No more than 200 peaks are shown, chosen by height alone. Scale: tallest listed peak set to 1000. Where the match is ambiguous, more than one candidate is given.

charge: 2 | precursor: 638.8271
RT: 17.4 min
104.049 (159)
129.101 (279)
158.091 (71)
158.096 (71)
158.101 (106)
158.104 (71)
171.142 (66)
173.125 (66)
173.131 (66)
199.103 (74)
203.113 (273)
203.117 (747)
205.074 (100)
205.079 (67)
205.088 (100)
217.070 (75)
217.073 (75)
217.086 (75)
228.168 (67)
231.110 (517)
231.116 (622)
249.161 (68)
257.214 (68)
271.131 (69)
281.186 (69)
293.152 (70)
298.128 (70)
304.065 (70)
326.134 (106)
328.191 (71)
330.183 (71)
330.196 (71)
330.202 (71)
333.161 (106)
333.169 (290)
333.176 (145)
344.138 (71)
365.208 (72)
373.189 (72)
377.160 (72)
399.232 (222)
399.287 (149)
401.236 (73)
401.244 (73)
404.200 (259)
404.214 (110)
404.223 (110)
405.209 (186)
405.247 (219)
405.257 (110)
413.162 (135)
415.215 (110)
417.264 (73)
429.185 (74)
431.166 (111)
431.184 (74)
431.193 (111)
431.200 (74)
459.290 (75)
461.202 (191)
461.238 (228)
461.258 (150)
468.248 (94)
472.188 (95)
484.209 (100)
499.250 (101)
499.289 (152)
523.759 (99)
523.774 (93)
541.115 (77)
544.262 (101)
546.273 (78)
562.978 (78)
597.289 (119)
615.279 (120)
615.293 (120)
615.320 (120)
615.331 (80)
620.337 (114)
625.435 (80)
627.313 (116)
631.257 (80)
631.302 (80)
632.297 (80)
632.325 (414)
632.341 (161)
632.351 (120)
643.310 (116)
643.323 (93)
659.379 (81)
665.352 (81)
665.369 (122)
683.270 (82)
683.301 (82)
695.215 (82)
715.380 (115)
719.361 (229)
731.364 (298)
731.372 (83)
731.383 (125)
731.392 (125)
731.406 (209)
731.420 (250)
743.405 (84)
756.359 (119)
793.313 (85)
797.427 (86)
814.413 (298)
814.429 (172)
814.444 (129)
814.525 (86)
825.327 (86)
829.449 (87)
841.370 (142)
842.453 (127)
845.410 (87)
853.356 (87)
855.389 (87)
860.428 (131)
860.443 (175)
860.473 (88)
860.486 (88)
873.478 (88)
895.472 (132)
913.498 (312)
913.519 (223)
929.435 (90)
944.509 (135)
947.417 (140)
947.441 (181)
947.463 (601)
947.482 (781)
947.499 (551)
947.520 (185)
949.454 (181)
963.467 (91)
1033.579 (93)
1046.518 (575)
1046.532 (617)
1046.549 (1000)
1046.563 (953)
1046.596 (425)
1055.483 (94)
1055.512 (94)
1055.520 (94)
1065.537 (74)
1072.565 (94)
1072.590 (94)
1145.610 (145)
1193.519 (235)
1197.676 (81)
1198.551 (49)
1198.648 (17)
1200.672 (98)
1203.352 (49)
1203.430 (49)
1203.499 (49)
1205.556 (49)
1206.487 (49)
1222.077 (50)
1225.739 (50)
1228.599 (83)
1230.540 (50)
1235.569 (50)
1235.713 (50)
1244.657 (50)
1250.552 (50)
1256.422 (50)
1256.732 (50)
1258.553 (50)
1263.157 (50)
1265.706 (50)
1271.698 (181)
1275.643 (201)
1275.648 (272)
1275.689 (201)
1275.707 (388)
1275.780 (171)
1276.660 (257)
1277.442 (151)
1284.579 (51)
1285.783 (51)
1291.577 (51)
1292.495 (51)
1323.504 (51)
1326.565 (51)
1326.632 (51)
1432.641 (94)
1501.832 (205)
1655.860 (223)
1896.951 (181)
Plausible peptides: {"MVVSEVDIAKAD": "99%"}
Modifications: none | Elemental formula: C54H93N13O20S | Calculated monoisotopic mass: 1275.6381 Da | Error: +1.2 ppm | Explained intensity: 19% | Cleavages seen: 9 of 11 | From protein: Interferon-induced GTP-binding protein Mx1 (MX1, P20591) | Location: 1-12 | Species: Homo sapiens | Neutral mass: 1275.640 Da
Matched peaks: 203.117: a2, 231.116: b2, 1046.532: y10, 947.463: y9, 632.325: y6, 1276.660: prec, 860.443: y8, 104.049: a1, 499.289: y5-H2O, 333.176: y3, 1145.610: y11, 731.392: y7, 615.293: y6-NH3, 627.313: b6-H2O, 415.215: internal VVSE, 404.214: y4, 205.088: y2, 1072.565: b10, 1055.520: b10-NH3, 523.774: y10(2+), 929.435: y9-H2O, 546.273: b5, 431.184: internal SEVD, 330.183: b3, 328.191: internal VDI

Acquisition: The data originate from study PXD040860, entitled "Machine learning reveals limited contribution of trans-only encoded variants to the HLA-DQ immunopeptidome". The sample was obtained from Homo sapiens. Sample conditions: run type: fraction series; strain: IHW09031; material: HLA-homozygous B lymphoblastoid cells; medium: RPMI with 15% fetal bovine serum and sodium pyruvate; extract: HLA-DQ-bound peptides (SPVL3 antibody affinity eluate); fraction: RP-HPLC fraction 19. Enzyme field: none; sample not digested. Measurements were performed with TripleTOF 5600 as the instrument.